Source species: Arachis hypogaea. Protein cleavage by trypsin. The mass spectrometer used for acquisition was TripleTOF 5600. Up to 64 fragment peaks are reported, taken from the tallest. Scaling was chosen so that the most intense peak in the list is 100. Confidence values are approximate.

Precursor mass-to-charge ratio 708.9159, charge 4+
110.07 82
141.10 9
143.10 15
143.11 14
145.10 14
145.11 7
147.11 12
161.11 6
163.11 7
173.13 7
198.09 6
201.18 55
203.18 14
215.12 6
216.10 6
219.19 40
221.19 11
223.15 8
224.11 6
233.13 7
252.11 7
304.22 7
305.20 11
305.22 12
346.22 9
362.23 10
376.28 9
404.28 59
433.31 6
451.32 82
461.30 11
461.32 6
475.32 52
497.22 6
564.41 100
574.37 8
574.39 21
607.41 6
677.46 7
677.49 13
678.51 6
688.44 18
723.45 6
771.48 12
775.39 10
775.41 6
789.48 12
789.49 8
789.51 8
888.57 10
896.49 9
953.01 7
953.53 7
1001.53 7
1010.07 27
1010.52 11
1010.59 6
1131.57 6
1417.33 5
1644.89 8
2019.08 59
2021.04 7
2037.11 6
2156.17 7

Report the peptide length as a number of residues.
Its length is 19 residues.

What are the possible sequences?
[iTRAQ8plex]-VAVNTVIQDERDFLNHIIK[iTRAQ8plex]
Match confidence: 0.99
Other contenders: n/a

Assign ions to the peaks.
Imm-H 110.07; int(NH-CO) 224.11; int(NH) 252.11; a1 376.28; b1 404.28; y1-H2O 433.31; y1 451.32; b2 475.32; y2 564.41; b3 574.39; y3 677.49; b4 688.44; b5-H2O 771.48; b5 789.48; b13++ 896.49; b14++ 953.01; b15-NH3++ 1001.53; b12 1644.89; b15 2019.08; b16 2156.17

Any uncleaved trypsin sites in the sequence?
Cleavage did not occur after R11; the total is 1.

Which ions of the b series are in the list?
b1, b2, b3, b4, b5, b12, b13, b14, b15 and b16.